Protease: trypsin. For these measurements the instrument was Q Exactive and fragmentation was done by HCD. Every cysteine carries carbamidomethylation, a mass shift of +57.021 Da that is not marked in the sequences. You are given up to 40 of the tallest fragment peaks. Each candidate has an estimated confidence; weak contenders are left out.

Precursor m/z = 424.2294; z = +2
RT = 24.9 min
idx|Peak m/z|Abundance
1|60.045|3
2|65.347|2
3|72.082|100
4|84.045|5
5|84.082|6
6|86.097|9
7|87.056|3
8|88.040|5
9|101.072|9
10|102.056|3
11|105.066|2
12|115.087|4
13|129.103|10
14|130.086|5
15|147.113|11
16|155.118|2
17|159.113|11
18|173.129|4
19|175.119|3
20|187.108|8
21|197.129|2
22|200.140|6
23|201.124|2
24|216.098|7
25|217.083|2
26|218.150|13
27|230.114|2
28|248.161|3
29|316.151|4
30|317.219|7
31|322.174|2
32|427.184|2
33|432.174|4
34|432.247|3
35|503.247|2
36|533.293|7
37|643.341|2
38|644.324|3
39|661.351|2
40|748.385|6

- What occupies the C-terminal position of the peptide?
  The residue is lysine (K).

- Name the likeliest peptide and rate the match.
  {"VSQTDVAK": "99%"}

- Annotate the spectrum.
  immonium V at 72.082, y2 at 218.150, y1 at 147.113, a2 at 159.113, y1-H2O at 129.103, immonium Q at 101.072, b2 at 187.108, y3 at 317.219, y5 at 533.293, internal SQ at 216.098, y2-H2O at 200.140, y7 at 748.385, immonium K-NH3 at 84.082, y1-NH3 at 130.086, immonium D at 88.040, immonium Q-NH3 at 84.045, internal TDV at 316.151, internal SQTD at 432.174, y4 at 432.247, y6-NH3 at 644.324, immonium S at 60.045, y6 at 661.351, y6-H2O²⁺ at 322.174, internal TD at 217.083, internal QT at 230.114, y2-NH3 at 201.124, y6-H2O at 643.341

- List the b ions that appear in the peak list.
  b2.

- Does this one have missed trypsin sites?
  No site was missed.